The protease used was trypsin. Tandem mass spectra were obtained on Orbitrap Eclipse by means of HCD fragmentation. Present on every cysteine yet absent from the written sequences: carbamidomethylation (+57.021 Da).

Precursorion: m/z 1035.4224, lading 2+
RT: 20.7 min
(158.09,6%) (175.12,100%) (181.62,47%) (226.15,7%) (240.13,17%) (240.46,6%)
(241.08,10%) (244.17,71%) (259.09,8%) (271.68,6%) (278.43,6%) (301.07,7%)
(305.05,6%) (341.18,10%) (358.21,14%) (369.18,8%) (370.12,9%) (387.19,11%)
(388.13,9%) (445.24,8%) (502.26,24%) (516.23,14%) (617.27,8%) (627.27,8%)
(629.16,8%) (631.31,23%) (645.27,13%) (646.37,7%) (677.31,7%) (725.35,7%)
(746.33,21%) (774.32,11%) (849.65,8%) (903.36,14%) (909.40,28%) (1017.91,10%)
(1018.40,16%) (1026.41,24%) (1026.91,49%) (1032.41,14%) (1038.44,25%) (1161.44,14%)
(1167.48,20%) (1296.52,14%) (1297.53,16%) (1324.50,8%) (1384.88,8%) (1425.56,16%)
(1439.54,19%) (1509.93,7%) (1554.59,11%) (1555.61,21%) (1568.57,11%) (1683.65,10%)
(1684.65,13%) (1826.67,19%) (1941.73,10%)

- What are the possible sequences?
  KEEEEEEEEYDEGSNPK
Reliability: 99%

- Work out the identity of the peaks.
  - 244.17: y(2)
- 358.21: y(3)
- 445.24: y(4)
- 502.26: y(5)
- 631.31: y(6)
- 746.33: y(7)
- 909.40: y(8)
- 1038.44: y(9)
- 1167.48: y(10)
- 1296.52: y(11)
- 1425.56: y(12)
- 1554.59: y(13)
- 1683.65: y(14)
- 1941.73: y(16)
- 387.19: b(3)
- 516.23: b(4)
- 645.27: b(5)
- 774.32: b(6)
- 903.36: b(7)
- 1032.41: b(8)
- 1161.44: b(9)
- 1324.50: b(10)
- 1439.54: b(11)
- 1568.57: b(12)
- 1826.67: b(15)
- 226.15: y(2)-H2O
- 341.18: y(3)-NH3
- 240.13: b(2)-H2O
- 369.18: b(3)-H2O
- 627.27: b(5)-H2O
- 617.27: a(5)
- 1026.41: parent-H2O²⁺
- 1026.91: parent-NH3²⁺
- 241.08: internal EE-H2O
- 259.09: internal EE
- 370.12: internal EEE-H2O
- 388.13: internal EEE
- 1297.53: y(11) M+1
- 1684.65: y(14) M+1

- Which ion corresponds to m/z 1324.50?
  m/z 1324.50 is assigned as b(10), that is, the first 10 residues (KEEEEEEEEY), charge 1+.

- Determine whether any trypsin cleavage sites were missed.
  1: after K1.